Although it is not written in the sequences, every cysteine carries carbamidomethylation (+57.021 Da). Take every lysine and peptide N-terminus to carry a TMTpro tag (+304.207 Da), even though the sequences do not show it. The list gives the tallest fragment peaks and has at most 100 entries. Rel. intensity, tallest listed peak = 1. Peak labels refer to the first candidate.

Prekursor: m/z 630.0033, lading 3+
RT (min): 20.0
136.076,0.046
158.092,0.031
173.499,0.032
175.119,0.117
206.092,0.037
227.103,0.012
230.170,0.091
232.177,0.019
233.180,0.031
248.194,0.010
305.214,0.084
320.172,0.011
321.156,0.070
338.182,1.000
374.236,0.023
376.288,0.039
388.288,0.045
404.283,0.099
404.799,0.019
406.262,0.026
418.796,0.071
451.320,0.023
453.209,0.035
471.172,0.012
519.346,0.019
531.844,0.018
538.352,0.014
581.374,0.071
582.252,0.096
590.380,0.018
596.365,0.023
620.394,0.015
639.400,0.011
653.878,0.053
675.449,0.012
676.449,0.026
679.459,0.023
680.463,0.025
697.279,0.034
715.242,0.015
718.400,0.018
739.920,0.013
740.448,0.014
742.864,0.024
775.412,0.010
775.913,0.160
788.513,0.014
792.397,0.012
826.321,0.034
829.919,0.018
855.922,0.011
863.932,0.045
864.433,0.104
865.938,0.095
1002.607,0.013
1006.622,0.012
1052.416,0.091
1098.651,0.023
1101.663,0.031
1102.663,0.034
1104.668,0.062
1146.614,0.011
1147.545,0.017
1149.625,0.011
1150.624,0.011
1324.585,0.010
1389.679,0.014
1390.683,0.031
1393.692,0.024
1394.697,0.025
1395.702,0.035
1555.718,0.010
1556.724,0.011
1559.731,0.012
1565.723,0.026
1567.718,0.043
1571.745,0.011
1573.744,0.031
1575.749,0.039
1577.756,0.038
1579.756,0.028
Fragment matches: 338.18 = y_2+; 775.91 = b_8++; 175.12 = y_1+; 404.28 = b_1+; 582.25 = y_4+; 1052.42 = y_8+; 305.21 = whole tag; 418.80 = b_2++; 321.16 = y_2-NH3+; 653.88 = b_6++; 136.08 = Imm-Y; 376.29 = a_1+; 453.21 = y_3+; 697.28 = y_5+; 826.32 = y_6+; 158.09 = y_1-NH3+; 742.86 = y_9++; 596.37 = b_5++; 718.40 = b_7++; 531.84 = b_4++; 715.24 = internal-PEEDED; 471.17 = internal-PEED; 227.10 = internal-PE; 320.17 = y_2-H2O+
Likeliest peptide: VKPEEDEDYR (prob. 0.99)
Monoisotopic mass: 1886.9871 Da | Mass error: +0.5 ppm | Cleavages seen: 8 of 9 | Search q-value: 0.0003 | Measured neutral mass: 1886.988 Da

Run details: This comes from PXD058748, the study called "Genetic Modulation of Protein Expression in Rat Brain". Taxon: Rattus norvegicus. The proteins underwent trypsin digestion. Instrument used: Orbitrap Fusion. Fragmentation used: HCD.